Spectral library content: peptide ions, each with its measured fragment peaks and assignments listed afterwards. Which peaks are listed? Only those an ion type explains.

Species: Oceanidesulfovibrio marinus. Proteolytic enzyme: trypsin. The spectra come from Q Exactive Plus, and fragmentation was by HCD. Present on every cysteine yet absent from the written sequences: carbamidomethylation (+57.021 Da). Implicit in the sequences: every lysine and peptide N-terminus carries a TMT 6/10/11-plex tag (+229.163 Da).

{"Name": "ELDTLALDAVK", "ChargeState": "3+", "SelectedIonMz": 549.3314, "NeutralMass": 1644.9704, "peak_list": {"376.275": [999, "y1"],"475.343": [559, "y2"],"688.370": [414, "b4"],"872.491": [375, "b6"],"661.407": [328, "y4"],"801.454": [308, "b5"],"546.380": [293, "y3"],"230.170": [158, "cleaved tag"],"300.155": [130, "internal ALD"],"229.118": [117, "internal LD"],"587.323": [110, "b3"],"670.360": [86, "b4-18"],"185.128": [75, "internal LA"],"157.133": [73, "internal LA-28"],"774.493": [66, "y5"]}}
Confidence: 99%

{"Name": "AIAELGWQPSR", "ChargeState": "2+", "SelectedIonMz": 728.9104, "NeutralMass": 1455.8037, "peak_list": {"230.170": [999, "cleaved tag"],"301.207": [869, "b1"],"342.176": [657, "y3-17"],"614.370": [575, "b4"],"414.290": [566, "b2"],"175.119": [529, "y1"],"159.091": [434, "imm(W)"],"784.476": [429, "b6"],"1043.526": [416, "y9"],"359.203": [389, "y3"],"843.446": [384, "y7"],"1098.614": [362, "b8"],"1156.610": [343, "y10"],"273.212": [329, "a1"],"485.328": [261, "b3"],"720.402": [259, "parent-17(2+)"],"719.905": [257, "parent-18(2+)"],"970.556": [190, "b7"],"386.296": [158, "a2"],"972.484": [153, "y8"],"245.124": [108, "y2-17"],"942.560": [105, "a7"],"487.264": [91, "y4"]}}
Confidence: 99%